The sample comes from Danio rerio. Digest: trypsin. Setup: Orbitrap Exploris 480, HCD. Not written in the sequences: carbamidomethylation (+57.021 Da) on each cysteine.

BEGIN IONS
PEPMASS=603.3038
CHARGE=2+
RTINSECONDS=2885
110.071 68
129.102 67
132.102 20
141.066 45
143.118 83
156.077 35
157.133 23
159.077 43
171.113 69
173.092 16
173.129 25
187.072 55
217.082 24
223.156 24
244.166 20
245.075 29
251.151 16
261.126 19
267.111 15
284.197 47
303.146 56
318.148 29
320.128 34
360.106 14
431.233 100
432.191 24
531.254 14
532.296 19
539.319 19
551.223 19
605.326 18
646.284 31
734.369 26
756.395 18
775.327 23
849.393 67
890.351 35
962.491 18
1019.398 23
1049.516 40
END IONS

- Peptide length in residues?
  The peptide has 11 residues.

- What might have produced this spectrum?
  {"GVSLDETVTER": "99%"}

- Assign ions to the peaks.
  605.326 y5 | 734.369 y6 | 849.393 y7 | 962.491 y8 | 1049.516 y9 | 129.102 a2

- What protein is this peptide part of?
  Glycine dehydrogenase (Decarboxylating), mitochondrial isoform X1 (gldc, A0AC58JHF1), residues 476 to 486.

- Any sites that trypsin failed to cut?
  There are none.

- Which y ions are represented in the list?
  y5, y6, y7, y8 and y9.